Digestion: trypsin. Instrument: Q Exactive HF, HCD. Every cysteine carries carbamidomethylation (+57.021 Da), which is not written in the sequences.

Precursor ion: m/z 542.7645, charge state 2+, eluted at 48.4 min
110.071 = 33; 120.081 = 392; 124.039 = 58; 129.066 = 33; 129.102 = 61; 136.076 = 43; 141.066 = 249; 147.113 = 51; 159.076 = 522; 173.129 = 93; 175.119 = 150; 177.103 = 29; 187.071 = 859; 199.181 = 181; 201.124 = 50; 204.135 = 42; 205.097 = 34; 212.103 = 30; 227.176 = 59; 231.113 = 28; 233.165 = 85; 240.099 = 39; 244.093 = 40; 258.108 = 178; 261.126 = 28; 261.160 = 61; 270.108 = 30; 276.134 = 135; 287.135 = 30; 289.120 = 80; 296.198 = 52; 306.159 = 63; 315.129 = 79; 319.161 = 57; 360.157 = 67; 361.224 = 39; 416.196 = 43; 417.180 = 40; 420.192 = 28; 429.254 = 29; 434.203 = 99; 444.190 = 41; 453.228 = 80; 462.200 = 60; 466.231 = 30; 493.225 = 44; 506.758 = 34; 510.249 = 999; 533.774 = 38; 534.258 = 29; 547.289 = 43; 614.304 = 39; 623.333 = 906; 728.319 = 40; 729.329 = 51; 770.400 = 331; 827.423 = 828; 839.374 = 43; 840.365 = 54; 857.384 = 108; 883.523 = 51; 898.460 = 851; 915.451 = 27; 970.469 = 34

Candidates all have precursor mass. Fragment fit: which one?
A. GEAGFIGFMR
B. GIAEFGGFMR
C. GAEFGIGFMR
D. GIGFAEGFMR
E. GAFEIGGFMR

Option A.

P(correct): 0.99
Fragment ions:
- immonium F, 120.081
- int. AG, 129.066
- a2, 159.076
- y1, 175.119
- int. GF-CO, 177.103
- b2, 187.071
- int. GF, 205.097
- int. FI-CO, 233.165
- b3-H2O, 240.099
- b3, 258.108
- int. FI, 261.160
- int. AGF, 276.134
- a4, 287.135
- y2, 306.159
- b4, 315.129
- a5, 434.203
- b5-H2O, 444.190
- y3, 453.228
- b5, 462.200
- y4-NH3, 493.225
- y4, 510.249
- y5, 623.333
- y6, 770.400
- y7, 827.423
- y8, 898.460